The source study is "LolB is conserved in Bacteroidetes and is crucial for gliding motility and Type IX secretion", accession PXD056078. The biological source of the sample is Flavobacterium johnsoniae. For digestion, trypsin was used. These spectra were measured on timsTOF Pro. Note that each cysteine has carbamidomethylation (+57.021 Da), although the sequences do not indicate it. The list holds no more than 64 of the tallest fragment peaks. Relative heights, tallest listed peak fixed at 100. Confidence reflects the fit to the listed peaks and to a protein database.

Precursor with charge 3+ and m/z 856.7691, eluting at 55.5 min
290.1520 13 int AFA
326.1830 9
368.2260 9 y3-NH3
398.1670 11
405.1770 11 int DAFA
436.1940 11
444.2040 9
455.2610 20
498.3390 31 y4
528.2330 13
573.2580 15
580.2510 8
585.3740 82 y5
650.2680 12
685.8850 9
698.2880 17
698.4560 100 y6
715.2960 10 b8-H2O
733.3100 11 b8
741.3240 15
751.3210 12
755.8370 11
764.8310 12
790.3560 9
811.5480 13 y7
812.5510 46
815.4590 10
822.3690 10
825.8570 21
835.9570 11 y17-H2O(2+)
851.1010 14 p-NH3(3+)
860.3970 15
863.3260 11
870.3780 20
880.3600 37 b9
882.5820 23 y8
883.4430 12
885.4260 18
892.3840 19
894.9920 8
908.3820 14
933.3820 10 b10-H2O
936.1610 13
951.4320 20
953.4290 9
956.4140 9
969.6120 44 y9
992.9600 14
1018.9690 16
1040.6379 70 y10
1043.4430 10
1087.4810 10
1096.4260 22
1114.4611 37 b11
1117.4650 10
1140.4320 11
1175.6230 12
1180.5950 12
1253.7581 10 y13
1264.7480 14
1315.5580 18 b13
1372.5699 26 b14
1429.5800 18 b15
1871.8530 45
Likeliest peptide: ATGTDTDAFAYSNGGVASALISLPLR (0.99)
Formula: C112H178N30O39 | Backbone bonds with an ion: 13 of 25 | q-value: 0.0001 | Stretches of unproven order: A1-A8, A10-Y11, S12-N13, L23-R26